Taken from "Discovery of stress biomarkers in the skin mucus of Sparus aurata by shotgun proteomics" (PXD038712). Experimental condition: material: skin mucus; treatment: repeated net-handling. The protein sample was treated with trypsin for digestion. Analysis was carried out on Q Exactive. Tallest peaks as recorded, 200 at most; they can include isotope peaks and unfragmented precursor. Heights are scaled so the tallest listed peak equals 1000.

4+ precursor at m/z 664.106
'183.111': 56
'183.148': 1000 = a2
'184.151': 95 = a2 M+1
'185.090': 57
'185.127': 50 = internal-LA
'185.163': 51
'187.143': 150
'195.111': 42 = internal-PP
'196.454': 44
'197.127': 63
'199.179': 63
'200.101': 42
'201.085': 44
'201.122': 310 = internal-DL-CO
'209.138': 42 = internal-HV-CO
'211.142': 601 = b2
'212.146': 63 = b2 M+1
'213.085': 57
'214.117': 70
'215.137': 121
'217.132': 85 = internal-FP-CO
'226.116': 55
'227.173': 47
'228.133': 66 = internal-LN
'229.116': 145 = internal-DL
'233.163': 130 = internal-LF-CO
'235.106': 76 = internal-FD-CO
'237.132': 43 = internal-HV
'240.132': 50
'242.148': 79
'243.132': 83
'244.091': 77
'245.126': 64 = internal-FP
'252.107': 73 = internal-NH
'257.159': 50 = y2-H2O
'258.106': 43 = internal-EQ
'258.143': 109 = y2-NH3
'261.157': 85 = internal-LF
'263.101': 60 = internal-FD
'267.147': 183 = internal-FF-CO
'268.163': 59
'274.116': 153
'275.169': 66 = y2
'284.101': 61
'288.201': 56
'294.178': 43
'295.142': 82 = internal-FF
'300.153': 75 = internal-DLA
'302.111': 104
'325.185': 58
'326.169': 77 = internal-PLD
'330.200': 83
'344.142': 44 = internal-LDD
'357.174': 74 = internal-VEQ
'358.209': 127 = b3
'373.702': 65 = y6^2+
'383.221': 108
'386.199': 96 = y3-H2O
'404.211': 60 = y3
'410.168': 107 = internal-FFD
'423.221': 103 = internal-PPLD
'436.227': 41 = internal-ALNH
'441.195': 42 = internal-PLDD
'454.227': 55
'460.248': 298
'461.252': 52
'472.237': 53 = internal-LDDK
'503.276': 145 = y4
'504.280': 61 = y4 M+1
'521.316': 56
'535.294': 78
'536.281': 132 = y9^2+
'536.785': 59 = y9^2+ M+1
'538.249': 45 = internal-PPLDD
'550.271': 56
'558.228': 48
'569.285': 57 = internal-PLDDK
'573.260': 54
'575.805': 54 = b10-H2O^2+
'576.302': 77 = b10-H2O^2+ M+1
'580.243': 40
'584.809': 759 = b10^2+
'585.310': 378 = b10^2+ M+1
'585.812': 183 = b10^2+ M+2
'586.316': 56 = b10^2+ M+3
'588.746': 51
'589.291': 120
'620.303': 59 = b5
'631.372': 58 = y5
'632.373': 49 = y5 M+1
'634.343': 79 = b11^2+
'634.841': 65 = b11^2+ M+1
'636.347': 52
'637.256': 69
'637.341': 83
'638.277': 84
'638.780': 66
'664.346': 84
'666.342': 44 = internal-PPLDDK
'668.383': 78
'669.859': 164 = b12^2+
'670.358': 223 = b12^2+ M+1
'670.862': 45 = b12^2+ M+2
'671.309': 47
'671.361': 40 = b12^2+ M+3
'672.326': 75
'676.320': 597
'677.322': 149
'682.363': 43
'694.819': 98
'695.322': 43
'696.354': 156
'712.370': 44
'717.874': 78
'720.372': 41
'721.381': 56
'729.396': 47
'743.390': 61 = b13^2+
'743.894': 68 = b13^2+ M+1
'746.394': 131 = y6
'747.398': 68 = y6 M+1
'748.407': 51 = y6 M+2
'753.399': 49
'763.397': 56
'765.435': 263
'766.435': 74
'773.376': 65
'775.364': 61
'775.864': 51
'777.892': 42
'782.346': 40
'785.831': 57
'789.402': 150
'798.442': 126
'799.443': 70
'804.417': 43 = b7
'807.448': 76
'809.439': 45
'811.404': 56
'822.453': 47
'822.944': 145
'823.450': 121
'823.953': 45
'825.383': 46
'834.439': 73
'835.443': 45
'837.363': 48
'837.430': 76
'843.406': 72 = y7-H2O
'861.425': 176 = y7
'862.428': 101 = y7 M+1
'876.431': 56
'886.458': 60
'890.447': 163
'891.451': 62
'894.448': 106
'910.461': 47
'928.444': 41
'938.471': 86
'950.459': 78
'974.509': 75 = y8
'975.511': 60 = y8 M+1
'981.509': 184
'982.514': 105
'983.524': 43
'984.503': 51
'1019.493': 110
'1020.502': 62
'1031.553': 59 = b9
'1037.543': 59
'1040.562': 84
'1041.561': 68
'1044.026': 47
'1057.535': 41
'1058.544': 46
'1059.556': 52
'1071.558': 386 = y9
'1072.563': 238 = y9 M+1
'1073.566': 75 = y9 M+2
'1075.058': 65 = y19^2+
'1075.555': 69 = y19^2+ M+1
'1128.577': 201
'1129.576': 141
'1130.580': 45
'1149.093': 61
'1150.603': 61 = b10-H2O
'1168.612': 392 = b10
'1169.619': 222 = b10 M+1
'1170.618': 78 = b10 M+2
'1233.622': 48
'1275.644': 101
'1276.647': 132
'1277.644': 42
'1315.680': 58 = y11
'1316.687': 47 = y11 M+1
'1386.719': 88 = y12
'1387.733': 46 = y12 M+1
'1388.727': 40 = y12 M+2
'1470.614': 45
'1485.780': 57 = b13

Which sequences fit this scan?
PLFFDLALNHVAFPPLDDKVEQK (firm)

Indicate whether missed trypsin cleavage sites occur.
Cleavage was missed after K19, for a total of 1.

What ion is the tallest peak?
Peak at m/z 183.148, assigned a2: the first 2 residues (PL), charge 1+, minus CO.

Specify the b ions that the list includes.
b2, b3, b5, b7, b9, b10, b11, b12 and b13.